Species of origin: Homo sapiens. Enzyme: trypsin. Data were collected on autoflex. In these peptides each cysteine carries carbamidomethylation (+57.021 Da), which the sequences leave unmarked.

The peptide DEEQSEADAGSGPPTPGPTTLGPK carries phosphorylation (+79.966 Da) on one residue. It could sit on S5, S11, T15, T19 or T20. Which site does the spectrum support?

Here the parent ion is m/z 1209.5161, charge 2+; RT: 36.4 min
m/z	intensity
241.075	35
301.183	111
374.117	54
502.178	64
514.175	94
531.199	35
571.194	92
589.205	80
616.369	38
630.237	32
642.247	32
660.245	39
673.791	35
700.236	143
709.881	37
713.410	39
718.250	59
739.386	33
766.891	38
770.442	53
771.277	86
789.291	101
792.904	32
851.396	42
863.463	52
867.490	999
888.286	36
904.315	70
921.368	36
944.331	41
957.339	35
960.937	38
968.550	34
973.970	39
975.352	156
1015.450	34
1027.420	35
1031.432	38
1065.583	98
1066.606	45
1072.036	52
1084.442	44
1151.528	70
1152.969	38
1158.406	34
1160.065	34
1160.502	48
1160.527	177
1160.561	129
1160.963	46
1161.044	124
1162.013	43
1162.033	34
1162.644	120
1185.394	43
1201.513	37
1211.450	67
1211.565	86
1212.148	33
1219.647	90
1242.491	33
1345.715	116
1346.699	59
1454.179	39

The answer is S11, corresponding to DEEQSEADAGS[+79.9663]GPPTPGPTTLGPK. The modification must be on S11, not on T15, to fit y11 at 1065.583, y12 at 1162.644 and y13 at 1219.647. Compatible with b5 at 589.205, b7 at 789.291 and b9 at 975.352: S11. Not compatible: S5. The signal assigned to y9 at 867.490, y11 at 1065.583 and y12 at 1162.644 is compatible with S11 and not with T19.

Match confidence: very strong, 99%
Assignments:
301.183	y3
374.117	b3
502.178	b4
571.194	b5-H2O
589.205	b5
616.369	y6
700.236	b6-H2O
713.410	y7
718.250	b6
770.442	y8
771.277	b7-H2O
789.291	b7
867.490	y9
904.315	b8
957.339	b9-H2O
968.550	y10
973.970	y21-H3PO4²⁺
975.352	b9
1065.583	y11
1158.406	b12-H3PO4
1160.527	p-H3PO4²⁺
1162.644	y12
1219.647	y13
1345.715	y15-H3PO4